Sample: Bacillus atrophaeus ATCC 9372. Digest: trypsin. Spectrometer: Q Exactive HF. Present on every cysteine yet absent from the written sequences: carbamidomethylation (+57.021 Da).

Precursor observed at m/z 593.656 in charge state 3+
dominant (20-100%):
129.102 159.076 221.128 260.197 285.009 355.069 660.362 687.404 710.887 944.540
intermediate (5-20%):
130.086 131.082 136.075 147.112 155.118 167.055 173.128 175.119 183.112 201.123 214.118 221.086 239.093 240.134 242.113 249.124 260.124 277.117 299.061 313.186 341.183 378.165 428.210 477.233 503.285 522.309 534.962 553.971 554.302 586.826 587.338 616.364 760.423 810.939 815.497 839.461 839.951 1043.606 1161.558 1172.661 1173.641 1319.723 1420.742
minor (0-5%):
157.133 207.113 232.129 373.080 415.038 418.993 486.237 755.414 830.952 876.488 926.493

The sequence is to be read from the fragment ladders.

The uncharged mass of the precursor at m/z 593.656 (3+) is 1777.946 Da.

y ions, from the C-terminus, starting at water plus a proton (19.018):
y1 147.112: +128.094 = K
y2 260.197: +113.085 = L/I
y4 503.285: +243.088 = possibly D + Q, or E + N, or G + W (order not shown)
y5 616.364: +113.079 = L/I
y6 687.404: +71.040 = A
y7 815.497: +128.093 = K
y8 944.540: +129.043 = E
y9 1043.606: +99.066 = V
y10 1172.661: +129.055 = E
y11 1319.723: +147.062 = F
MH+ minus the last y ion: 459.23 = an open gap

With a proton (1.007) as the starting point, the b ladder from the N-terminus reads:
b2 159.076: +158.069 = possibly A + S, or G + T (order not shown)
b3 260.124: +101.048 = T

Joining the ladders at b 260.124 and y 1319.723: 200.11 = possibly L/I + S, or T + V (order not shown)

The steps fix [gap 158.069]T[gap 200.11]FEVEKAL[gap 243.088]LK, where a mass stands for residues that they leave open. Each L may be isoleucine.

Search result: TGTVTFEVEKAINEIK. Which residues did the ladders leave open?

TG accounts for the 158.069 gap (calc. 158.069).
VT accounts for the 200.11 gap (calc. 200.116).
NE accounts for the 243.088 gap (calc. 243.086).
Total: 1777.946 Da calculated, 1777.946 Da from the precursor.

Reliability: 0.99
Peak identities:
129.102	y1-18
130.086	y1-17
131.082	a2
147.112	y1
159.076	b2
173.128	int TV-28
183.112	int TV-18
201.123	int TV
221.128	int TF-28
232.129	a3
242.113	b3-18
249.124	int TF
260.124	b3
260.197	y2
277.117	int FE
341.183	b4-18
378.165	int TFE
428.210	int AINE
477.233	int VTFE
503.285	y4
522.309	y9^2
586.826	y10^2
616.364	y5
660.362	y11^2
687.404	y6
710.887	y12^2
760.423	y13^2
810.939	y14^2
815.497	y7
830.952	y15-17^2
839.461	y15^2
944.540	y8
1043.606	y9
1172.661	y10
1319.723	y11